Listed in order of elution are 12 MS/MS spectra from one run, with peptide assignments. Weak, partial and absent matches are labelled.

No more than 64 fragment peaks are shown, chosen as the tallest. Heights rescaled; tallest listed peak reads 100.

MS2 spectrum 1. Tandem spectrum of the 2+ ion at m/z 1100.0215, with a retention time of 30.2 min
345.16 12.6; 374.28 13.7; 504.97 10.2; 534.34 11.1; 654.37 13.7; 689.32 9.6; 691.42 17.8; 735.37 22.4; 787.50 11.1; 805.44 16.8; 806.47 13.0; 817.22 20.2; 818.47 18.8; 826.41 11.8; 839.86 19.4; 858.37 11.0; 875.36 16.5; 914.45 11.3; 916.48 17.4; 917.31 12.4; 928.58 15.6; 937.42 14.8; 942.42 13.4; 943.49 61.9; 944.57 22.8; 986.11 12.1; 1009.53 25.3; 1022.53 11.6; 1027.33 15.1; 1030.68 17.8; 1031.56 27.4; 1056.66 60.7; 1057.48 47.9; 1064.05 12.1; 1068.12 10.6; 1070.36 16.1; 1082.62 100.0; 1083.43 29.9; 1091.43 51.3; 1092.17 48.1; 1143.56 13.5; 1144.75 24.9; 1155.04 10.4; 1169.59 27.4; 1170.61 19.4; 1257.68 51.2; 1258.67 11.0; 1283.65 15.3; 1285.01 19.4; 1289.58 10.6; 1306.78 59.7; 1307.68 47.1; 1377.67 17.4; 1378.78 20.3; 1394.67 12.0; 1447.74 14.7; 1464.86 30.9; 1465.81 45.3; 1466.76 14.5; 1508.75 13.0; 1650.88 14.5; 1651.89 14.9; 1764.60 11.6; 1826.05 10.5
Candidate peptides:
1. SNYALWSAHLNHNTSEAQR, 0.99
From protein: Group 1 glycosyl transferase (H641_07722, U1F9J6); Residues: 331-349
Assignments:
ion	m/z
y3 +AQR	374.28
y6 +TSE	691.42
y8 +HN	942.42
y9 +N	1056.66
y10 +L	1169.59
y11 +H	1306.78
y13 +SA	1464.86
y14 +W	1650.88
b6	735.37
b9 +SAH	1030.68
b10 +L	1143.56
b11 +N	1257.68
b12 +H	1394.67
b13 +N	1508.75
b16 +TSE	1826.05
y7-H2O	787.50
y11-NH3	1289.58
y13-NH3	1447.74
b8-H2O	875.36
y7 or b7-NH3	805.44
y12 or b12-NH3	1377.67
prec-H2O^2+	1091.43
y9 13C	1057.48
y10 13C	1170.61
b11 13C	1258.67
y11 13C	1307.68
y14 13C	1651.89

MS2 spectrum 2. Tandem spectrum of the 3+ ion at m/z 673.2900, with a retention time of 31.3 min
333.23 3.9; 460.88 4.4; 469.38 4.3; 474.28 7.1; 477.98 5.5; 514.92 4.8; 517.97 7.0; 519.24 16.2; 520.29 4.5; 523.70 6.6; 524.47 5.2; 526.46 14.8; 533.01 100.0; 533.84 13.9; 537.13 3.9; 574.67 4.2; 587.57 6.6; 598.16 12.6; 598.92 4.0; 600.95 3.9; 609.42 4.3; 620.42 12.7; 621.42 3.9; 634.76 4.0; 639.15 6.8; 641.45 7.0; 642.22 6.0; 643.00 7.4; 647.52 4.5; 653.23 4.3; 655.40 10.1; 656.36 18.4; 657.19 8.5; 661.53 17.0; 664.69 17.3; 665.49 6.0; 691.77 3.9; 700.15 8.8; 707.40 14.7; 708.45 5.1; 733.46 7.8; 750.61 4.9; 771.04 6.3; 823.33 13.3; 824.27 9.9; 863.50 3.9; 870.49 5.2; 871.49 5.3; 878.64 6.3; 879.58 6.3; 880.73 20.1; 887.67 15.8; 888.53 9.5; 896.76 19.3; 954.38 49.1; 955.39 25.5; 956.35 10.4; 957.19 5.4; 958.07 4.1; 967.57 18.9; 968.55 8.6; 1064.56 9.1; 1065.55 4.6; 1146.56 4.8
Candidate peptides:
1. YMHNYNMPPYSTGETGR, 0.99
From protein: Polyribonucleotide nucleotidyltransferase (pnp, U1F923); Residues: 401-417
Assignments:
ion	m/z
y3 +TGR	333.23
y5 +GE	519.24
y6 +T	620.42
y7 +S	707.40
y8 +Y	870.49
y9 +P	967.57
y10 +P	1064.56
y10^2+	533.01
y11^2+ +M	598.16
y12^2+ +N	655.40
b6	823.33
b7 +M	954.38
b8^2+ +P	526.46
b10^2+ +PY	656.36
b11^2+ +S	700.15
y5 13C	520.29
y6 13C	621.42
y7 13C	708.45
b7 13C	955.39
y9 13C	968.55
y10 13C	1065.55

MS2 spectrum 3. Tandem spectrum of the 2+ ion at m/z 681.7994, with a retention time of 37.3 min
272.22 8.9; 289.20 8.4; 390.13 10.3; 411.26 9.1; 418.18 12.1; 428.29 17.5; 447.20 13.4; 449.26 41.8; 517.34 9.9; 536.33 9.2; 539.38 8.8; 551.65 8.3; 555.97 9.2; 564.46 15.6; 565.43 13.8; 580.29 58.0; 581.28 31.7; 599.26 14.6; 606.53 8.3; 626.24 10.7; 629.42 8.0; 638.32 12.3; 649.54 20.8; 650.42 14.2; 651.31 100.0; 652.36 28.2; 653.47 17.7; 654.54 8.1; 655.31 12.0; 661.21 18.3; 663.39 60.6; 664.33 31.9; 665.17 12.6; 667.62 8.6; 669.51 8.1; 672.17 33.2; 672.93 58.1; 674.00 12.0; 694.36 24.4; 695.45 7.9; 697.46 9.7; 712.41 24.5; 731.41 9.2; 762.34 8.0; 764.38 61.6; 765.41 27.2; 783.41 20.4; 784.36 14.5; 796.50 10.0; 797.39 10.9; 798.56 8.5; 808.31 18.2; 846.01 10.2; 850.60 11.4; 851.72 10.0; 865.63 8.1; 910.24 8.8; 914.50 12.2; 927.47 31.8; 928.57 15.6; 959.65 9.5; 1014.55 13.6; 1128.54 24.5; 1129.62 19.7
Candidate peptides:
1. AYGGSYLAMC(+57.02)NR, 0.99
From protein: Methylmalonyl-CoA carboxyltransferase (H641_04588, U1EZ43); Residues: 411-422
Assignments:
ion	m/z
y2 +NR	289.20
y3 +C(+57.02)	449.26
y4 +M	580.29
y5 +A	651.31
y6 +L	764.38
y7 +Y	927.47
y8 +S	1014.55
y9^2+ +G	536.33
y10 +G	1128.54
b6	599.26
b7 +L	712.41
b8 +A	783.41
b9 +M	914.50
y2-NH3	272.22
b5-H2O	418.18
b7-H2O	694.36
prec-H2O^2+	672.93
y5 13C	652.36
b7-H2O 13C	695.45
y7 13C	928.57
y10 13C	1129.62

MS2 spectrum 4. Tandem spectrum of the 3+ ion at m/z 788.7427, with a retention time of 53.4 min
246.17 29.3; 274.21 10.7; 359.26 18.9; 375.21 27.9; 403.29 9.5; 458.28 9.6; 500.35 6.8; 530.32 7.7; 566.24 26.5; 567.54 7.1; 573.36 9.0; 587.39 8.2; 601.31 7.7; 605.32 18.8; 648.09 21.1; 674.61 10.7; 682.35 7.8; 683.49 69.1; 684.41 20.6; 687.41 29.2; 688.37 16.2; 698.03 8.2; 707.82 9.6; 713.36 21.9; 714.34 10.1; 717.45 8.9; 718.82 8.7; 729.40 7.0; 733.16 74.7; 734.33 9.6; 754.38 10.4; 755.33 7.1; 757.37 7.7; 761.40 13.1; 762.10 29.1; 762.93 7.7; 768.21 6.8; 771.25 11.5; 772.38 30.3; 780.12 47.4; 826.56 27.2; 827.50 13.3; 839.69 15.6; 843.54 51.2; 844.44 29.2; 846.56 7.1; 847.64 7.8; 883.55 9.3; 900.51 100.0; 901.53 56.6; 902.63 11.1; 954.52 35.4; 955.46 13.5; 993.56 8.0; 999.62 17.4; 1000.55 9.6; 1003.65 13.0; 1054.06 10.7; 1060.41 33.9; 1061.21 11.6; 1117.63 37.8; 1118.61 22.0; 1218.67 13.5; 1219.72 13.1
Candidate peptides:
1. AGVALMAAHTNADAAVGGVNDVLAR, 0.90
Assignments:
ion	m/z
y2 +AR	246.17
y3 +L	359.26
y4 +V	458.28
y5 +D	573.36
y6 +N	687.41
y8 +GV	843.54
y9 +G	900.51
y10 +V	999.62
y10^2+	500.35
y16^2+	772.38
b14^2+	648.09
b15^2+ +A	683.49
b16^2+ +V	733.16
b17^2+ +G	761.40
b19^2+ +GV	839.69
b22^2+ +NDV	1003.65
b23^2+ +L	1060.41
y6 13C	688.37
y8 13C	844.44
y9 13C	901.53
y10 13C	1000.55

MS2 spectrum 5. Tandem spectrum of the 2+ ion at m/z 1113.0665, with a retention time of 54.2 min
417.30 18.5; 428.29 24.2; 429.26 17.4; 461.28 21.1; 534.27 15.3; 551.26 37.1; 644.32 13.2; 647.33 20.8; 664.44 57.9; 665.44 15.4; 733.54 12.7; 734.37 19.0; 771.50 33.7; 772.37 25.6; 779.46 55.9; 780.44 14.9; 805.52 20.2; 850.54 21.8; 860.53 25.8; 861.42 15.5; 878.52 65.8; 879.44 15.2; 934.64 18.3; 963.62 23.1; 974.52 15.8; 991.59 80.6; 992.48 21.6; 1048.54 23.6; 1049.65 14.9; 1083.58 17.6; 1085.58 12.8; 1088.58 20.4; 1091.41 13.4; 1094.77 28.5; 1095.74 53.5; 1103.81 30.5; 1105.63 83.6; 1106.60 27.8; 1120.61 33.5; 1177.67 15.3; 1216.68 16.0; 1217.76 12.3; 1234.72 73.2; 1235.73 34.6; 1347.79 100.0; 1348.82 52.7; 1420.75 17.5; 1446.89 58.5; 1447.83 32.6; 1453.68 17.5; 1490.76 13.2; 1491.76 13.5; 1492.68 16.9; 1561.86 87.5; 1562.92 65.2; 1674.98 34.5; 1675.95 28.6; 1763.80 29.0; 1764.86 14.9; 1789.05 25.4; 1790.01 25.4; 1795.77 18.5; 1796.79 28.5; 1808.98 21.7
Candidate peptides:
1. EWFSLLSTATDIGAATLSWR, 0.90
Assignments:
ion	m/z
y6	733.54
y9 +IGA	974.52
y19^2+	1048.54
b14	1492.68
y5-H2O	644.32
prec-H2O^2+	1103.81

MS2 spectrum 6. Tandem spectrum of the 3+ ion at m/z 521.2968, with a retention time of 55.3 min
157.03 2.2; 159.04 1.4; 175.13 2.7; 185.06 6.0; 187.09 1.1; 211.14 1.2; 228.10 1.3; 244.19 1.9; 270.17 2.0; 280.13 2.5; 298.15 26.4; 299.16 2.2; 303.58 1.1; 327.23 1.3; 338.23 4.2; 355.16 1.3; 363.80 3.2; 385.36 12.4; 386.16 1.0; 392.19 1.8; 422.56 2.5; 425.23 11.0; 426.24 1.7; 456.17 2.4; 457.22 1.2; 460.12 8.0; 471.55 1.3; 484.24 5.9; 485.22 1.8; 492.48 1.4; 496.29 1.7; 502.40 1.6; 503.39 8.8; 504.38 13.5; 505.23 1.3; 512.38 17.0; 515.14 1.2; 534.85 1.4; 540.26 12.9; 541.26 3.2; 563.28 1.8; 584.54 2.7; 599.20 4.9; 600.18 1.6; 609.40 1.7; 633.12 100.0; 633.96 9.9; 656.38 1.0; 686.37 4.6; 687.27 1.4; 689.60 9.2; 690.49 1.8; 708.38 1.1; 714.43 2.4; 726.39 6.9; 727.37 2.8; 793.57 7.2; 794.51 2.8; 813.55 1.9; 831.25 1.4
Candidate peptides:
1. SPIPVIADIHFQPK, 0.99
From protein: 4-hydroxy-3-methylbut-2-en-1-yl diphosphate synthase (flavodoxin) (ispG, A0A9X5R295); Residues: 97-110
Assignments:
ion	m/z
y6^2+	385.36
y10^2+	584.54
y11^2+ +P	633.12
y12^2+ +I	689.60
y12^3+	460.12
b2 +SP	185.06
b3 +I	298.15
b8	793.57
b3-H2O	280.13
a2	157.03
a3	270.17
b8 13C	794.51

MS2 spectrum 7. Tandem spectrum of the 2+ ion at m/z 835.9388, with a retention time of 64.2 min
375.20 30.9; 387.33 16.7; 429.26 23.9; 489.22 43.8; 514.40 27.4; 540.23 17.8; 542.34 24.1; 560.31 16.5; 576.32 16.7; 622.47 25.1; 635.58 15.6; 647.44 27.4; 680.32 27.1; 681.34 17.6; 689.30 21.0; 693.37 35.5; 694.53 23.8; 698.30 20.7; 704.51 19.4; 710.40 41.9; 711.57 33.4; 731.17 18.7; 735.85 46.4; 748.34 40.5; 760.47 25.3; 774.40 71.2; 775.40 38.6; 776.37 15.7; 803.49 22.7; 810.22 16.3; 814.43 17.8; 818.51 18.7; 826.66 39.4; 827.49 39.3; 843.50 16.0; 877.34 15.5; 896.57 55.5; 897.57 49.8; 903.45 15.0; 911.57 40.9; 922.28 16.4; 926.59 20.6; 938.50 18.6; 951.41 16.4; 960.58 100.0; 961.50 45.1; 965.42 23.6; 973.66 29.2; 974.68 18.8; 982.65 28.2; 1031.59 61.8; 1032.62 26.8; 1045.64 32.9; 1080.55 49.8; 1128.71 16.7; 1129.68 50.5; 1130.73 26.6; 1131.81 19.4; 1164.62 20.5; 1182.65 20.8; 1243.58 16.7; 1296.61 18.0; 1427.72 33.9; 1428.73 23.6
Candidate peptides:
1. NSPSAGLAGIVTELGER, 0.90
From protein: DNA 3'-5' helicase (H641_02197, U1FE41); Residues: 462-478
Assignments:
ion	m/z
y6	704.51
y7 +V	803.49
y9 +GI	973.66
y15^2+	735.85
b6	514.40
b8 +LA	698.30
b8-H2O	680.32
a5	429.26
prec-H2O^2+	826.66
y9 13C	974.68

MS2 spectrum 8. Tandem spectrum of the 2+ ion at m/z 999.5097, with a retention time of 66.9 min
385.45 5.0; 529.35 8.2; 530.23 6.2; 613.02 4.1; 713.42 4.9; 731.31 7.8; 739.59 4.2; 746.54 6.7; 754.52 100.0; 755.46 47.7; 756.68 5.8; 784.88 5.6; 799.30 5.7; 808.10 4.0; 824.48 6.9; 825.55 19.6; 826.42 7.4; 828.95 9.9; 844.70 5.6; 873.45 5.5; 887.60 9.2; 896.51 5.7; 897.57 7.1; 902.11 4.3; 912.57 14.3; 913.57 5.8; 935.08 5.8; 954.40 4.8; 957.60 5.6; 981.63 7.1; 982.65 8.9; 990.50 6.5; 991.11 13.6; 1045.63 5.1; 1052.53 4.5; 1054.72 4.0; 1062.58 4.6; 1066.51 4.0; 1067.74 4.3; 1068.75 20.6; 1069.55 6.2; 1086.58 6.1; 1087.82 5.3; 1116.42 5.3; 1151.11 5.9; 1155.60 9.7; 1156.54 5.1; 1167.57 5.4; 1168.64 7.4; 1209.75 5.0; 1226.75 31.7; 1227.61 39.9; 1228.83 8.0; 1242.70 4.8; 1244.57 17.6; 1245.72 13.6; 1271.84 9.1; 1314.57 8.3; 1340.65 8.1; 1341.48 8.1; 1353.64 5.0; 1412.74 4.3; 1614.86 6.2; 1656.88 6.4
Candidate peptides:
1. DIAELDAALSSSAPGGSAPLR, 0.90
From protein: Xaa-Pro aminopeptidase (L860_08150, A0A9X5LT07); Residues: 169-189
Assignments:
ion	m/z
y3 +PLR	385.45
y8	754.52
y9 +A	825.55
b13	1244.57
y11-NH3	982.65
b12-H2O	1155.60
b13-H2O	1226.75
b13-NH3	1227.61
b9 or y10	912.57
y8 13C	755.46
y9 13C	826.42
b12-H2O 13C	1156.54
b13 13C	1245.72

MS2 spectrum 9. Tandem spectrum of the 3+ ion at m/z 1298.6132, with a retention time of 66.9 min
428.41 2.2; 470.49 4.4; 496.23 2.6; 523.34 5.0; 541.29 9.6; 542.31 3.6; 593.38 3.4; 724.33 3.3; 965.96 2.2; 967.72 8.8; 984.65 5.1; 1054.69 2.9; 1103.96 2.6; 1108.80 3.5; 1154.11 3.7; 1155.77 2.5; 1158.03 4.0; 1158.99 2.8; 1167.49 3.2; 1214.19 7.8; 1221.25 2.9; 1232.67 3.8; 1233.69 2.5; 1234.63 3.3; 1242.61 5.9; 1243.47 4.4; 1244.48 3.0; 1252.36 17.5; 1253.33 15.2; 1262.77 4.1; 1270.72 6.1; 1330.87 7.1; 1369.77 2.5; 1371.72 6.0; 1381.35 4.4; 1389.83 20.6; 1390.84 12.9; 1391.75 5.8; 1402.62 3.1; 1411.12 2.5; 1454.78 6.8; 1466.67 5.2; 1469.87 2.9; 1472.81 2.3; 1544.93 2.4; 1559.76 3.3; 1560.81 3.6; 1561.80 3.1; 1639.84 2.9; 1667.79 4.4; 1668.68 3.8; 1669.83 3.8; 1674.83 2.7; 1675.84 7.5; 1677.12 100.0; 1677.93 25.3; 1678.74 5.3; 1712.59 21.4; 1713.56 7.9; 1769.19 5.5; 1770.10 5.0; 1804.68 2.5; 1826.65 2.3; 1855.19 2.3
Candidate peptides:
1. AITALAPDTM(+15.99)FTRPGSGGVTC(+57.02)VDSTESTNTDMAEFVK, 0.75
2. AITALAPDTMFTRP(+15.99)GSGGVTC(+57.02)VDSTESTNTDMAEFVK, 0.10
The doubt is over which residue is modified.
From protein: biotin--[biotin carboxyl-carrier protein] ligase (H641_06905, U1EWC4); Residues: 11-47
Assignments, taking the likeliest candidate:
ion	m/z
y5	593.38
y6 +M	724.33
y9 +NTD	1054.69
y11 +ST	1242.61
y12 +E	1371.72
y13 +T	1472.81
y15 +DS	1674.83
y17^2+ +C(+57.02)V	967.72
y31^2+	1677.12
y32^2+ +A	1712.59
b5	470.49
b6 +A	541.29
y13-H2O	1454.78
b6-H2O	523.34
b6 13C	542.31
y11 13C	1243.47

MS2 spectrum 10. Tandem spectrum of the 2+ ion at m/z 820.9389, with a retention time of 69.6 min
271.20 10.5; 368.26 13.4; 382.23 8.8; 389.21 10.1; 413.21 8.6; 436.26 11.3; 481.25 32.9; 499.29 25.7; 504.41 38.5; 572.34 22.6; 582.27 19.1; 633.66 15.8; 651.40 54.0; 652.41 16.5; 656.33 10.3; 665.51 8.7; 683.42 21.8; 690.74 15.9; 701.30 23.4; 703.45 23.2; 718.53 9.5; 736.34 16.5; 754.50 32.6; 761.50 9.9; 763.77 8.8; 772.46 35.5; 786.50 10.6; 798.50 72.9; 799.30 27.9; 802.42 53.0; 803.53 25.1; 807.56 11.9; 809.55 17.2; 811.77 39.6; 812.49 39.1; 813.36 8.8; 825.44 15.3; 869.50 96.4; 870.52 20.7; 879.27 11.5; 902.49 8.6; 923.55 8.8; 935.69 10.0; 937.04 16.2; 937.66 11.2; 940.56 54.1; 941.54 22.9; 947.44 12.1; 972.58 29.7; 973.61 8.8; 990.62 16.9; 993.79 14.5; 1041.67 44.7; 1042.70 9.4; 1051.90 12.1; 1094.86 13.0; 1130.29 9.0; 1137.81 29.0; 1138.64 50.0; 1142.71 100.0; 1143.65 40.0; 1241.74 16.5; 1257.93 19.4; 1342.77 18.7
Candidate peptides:
1. AGGLTVTTAAFFDTIR, 0.99
From protein: Glycine dehydrogenase (decarboxylating) (gcvP, A0A9X5LVM4); Residues: 381-396
Assignments:
ion	m/z
y3 +TIR	389.21
y4 +D	504.41
y5 +F	651.40
y6 +F	798.50
y7 +A	869.50
y8 +A	940.56
y9 +T	1041.67
y10 +T	1142.71
y11 +V	1241.74
y12 +T	1342.77
b6	499.29
b8 +TT	701.30
b9 +A	772.46
b11 +AF	990.62
b12 +F	1137.81
y8-NH3	923.55
b5-H2O	382.23
b6-H2O	481.25
b7-H2O	582.27
b8-H2O	683.42
b9-H2O	754.50
b10-H2O	825.44
b11-H2O	972.58
a4 or y2-NH3	271.20
prec-H2O^2+	811.77
y5 13C	652.41
y7 13C	870.52
y8 13C	941.54
b11-H2O 13C	973.61
y9 13C	1042.70
y10 13C	1143.65

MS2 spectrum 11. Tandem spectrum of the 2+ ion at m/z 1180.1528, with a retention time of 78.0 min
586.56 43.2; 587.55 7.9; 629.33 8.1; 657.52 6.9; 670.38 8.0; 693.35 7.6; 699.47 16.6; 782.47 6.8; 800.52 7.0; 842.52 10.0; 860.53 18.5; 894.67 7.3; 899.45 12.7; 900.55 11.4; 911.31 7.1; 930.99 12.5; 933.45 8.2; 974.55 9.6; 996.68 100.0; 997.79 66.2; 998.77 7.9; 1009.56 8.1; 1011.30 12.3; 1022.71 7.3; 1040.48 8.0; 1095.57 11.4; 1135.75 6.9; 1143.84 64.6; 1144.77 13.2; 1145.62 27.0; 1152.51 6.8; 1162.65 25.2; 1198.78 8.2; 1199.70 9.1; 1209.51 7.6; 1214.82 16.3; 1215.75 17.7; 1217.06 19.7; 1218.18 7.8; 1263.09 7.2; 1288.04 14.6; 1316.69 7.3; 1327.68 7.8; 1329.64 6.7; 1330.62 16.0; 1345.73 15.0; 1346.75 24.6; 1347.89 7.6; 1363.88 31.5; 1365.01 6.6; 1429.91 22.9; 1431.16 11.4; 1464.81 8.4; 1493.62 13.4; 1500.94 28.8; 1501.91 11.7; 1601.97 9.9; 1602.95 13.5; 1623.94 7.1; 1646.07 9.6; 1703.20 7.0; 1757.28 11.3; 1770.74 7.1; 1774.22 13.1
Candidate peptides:
1. LMGLELTTANTAFPSLLPALGTK, 0.90
From protein: ABC transporter substrate-binding protein (H641_07662, U1GFN3); Residues: 104-126
Assignments:
ion	m/z
y6	586.56
y7 +L	699.47
y10 +PSL	996.68
y11 +F	1143.84
y12 +A	1214.82
y14 +NT	1429.91
y15 +A	1500.94
y16 +T	1601.97
y17 +T	1703.20
b6	657.52
b11	1145.62
b13 +AF	1363.88
b17	1774.22
b12-H2O	1198.78
b12-NH3	1199.70
b13-H2O	1345.73
b13-NH3	1346.75
a6	629.33
y6 13C	587.55
y10 13C	997.79
y11 13C	1144.77
b13-NH3 13C	1347.89
b13 13C	1365.01
y15 13C	1501.91

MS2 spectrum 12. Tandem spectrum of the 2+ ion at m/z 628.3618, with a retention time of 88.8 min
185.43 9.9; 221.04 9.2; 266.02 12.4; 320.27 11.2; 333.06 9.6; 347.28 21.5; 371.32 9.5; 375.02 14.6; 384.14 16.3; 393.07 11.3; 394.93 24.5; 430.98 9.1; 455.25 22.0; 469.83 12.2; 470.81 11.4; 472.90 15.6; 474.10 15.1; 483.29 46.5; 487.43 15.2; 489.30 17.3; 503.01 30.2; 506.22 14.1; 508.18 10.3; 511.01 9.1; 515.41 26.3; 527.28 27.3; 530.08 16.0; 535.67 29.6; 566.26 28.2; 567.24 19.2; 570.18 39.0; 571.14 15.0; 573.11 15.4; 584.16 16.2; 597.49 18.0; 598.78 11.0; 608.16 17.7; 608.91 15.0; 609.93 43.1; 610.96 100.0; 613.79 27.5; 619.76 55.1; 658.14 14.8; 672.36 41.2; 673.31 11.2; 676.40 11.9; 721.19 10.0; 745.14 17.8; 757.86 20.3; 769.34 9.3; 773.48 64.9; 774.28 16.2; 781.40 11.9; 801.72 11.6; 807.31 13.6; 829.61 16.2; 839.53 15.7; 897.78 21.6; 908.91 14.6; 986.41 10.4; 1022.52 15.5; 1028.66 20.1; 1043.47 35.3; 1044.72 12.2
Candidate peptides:
1. IVGGGVTGQAGALR, 0.99
Assignments:
ion	m/z
y5	487.43
y7 +GQ	672.36
y8 +T	773.48
y11 +GGV	986.41
y12 +G	1043.47
b5	384.14
b6 +V	483.29
b7 +T	584.16
b9 +GQ	769.34
b7-H2O	566.26
a6	455.25
prec-H2O^2+	619.76
y7 13C	673.31
y8 13C	774.28

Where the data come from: The sample was prepared from Cutibacterium granulosum DSM 20700. For digestion, trypsin was used. The measurements used Orbitrap Fusion Lumos as the mass spectrometer and CID for fragmentation. Fragment tolerance: 0.5 m/z.